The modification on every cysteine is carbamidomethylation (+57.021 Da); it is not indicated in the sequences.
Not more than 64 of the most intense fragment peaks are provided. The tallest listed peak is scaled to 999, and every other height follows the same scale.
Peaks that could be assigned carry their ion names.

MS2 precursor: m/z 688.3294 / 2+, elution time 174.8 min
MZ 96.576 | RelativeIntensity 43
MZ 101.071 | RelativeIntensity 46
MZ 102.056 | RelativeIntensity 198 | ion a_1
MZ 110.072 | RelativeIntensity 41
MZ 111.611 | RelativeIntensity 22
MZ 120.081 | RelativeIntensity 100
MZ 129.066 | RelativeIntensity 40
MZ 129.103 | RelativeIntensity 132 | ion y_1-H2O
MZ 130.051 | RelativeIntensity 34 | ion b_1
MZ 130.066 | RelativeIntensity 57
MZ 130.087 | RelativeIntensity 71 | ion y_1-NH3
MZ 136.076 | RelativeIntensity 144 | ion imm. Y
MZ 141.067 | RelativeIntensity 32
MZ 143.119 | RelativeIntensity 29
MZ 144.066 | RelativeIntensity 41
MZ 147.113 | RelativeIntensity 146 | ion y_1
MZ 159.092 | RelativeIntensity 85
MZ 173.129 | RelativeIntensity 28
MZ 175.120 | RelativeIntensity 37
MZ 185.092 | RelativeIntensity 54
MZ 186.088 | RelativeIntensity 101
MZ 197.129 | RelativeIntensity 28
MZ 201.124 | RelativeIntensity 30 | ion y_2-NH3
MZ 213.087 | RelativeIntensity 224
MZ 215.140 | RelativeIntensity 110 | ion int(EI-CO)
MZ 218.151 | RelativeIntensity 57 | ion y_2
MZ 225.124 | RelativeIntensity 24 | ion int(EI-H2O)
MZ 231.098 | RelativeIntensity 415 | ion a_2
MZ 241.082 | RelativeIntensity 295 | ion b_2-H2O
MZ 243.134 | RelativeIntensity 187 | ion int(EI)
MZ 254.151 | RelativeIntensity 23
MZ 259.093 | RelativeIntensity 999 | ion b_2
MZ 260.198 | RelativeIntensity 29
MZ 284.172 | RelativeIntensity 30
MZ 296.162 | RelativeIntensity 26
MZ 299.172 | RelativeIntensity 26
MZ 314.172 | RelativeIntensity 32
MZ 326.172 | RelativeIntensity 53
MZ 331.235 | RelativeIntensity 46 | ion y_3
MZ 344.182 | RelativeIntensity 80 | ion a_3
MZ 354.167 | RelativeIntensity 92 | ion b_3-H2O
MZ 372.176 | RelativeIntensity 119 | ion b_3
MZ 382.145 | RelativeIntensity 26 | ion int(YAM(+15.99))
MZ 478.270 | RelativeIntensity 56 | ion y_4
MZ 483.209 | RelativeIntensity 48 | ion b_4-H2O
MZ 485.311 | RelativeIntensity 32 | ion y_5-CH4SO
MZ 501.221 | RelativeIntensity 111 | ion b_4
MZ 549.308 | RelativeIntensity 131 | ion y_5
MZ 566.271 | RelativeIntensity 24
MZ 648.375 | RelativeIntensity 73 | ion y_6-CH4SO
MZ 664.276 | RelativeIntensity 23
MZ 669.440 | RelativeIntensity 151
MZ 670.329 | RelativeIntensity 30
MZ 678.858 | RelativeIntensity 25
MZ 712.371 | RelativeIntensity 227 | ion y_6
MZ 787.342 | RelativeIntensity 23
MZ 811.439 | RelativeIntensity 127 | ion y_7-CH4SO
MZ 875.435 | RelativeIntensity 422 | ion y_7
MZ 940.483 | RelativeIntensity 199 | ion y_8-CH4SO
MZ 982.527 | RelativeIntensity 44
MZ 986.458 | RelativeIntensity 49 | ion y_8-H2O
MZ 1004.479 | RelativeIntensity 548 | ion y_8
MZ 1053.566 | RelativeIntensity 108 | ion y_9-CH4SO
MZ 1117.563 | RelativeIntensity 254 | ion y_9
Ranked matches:
#1 (+42.01)-SEIEYYAM(+15.99)LAK (confidence 75%)
#2 something unlisted (confidence 25%)

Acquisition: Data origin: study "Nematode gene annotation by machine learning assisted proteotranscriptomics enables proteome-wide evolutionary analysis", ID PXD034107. Species of origin: Caenorhabditis elegans. Sample conditions: fraction: gel slice 7. The proteins underwent trypsin digestion. MS instrument: Q Exactive | fragmentation: HCD.